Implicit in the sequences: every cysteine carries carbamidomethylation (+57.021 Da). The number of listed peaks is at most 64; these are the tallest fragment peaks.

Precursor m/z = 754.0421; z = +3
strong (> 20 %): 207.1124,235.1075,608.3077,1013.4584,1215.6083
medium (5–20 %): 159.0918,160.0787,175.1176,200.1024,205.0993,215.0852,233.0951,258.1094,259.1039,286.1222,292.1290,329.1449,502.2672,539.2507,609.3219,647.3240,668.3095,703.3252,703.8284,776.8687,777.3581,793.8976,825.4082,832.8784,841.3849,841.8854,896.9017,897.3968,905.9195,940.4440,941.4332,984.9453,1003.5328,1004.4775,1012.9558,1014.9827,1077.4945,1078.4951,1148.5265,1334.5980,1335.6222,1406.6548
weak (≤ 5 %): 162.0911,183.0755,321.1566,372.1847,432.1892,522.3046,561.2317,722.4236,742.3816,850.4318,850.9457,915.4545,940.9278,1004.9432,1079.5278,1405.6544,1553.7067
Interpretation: MTAQELSNGIPDSGHLYASLR
Probability correct: 90%
Modifications: none; Elemental formula: C96H154N28O33S; Monoisotopic mass: 2259.0954 Da; Error: +4.0 ppm; Share of listed intensity explained: 27%; Cleavages seen: 8 of 20; Precursor neutral mass: 2259.104 Da; Stretches of unproven order: M1-T2, A3-Q4, S7-I10, P11-D12, S13-H15, L16-L20
Fragment assignments: 175.1176 [y1], 722.4236 [y6], 1003.5328 [y9], 502.2672 [y9²⁺], 1215.6083 [y11], 608.3077 [y11²⁺], 793.8976 [y15²⁺], 850.4318 [y16²⁺], 233.0951 [b2], 432.1892 [b4], 561.2317 [b5], 215.0852 [b2-H2O], 286.1222 [b3-H2O], 205.0993 [a2], 259.1039 [internal SNG], 329.1449 [internal AQE], 372.1847 [internal LSNG]
Likely also present: SFGSAQEFAWAHDSSEYAIR, charge 3, m/z 753.67; its peaks: 235.1075 [b2], 292.1290 [b3], 522.3046 [y4], 825.4082 [y7], 1077.4945 [y9], 1148.5265 [y10], 1405.6544 [y12]

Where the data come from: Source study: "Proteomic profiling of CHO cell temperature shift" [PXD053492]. Material from Cricetulus griseus was analysed. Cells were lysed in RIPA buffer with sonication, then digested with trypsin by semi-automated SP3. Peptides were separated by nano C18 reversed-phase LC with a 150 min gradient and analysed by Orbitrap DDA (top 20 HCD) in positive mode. Experimental condition: strain: CHO-K1 (monoclonal antibody producing); material: cells; medium: SFM-II; treatment: temperature shift to 31 °C. Cleavage enzyme: trypsin. The spectra come from Orbitrap Eclipse, and fragmentation was by HCD.